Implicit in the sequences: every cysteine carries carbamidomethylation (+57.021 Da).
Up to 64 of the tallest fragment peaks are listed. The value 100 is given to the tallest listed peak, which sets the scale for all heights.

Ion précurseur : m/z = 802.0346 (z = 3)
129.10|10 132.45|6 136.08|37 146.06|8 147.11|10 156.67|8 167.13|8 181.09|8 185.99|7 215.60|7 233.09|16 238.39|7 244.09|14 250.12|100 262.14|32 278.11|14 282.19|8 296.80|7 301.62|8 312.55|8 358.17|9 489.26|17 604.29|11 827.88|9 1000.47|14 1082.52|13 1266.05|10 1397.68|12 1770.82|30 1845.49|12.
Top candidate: NYQDLVEETTEHQNVDNIDK, 90%
Molecular formula: C100H154N28O41
Precursor error: -0.3 ppm
Matched intensity: 64%
Bond coverage: 7 of 19
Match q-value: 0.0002
From protein: non-specific serine/threonine protein kinase (LOC113494260, A0A7E5VJ51)
Protein positions: 361-380
Protein's organism: Trichoplusia ni
Observed mass: 2403.082 Da
Stretches of unproven order: N1-Y2, Q3-L5, V6-E11, H12-V15, N17-I18
Fragment annotation: y1-18 at 129.10; imm. Y at 136.08; y1 at 147.11; internal QD at 244.09; a2 at 250.12; y2 at 262.14; b2 at 278.11; y4 at 489.26; y5 at 604.29; y14-17(2+) at 827.88; y9 at 1082.52; y15 at 1770.82

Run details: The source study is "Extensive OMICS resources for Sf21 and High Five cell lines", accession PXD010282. The study's record names Spodoptera frugiperda and Trichoplusia ni. The digestion used trypsin. The peak lists were processed by MaxQuant, which moves fragments of known charge to their 1+ m/z.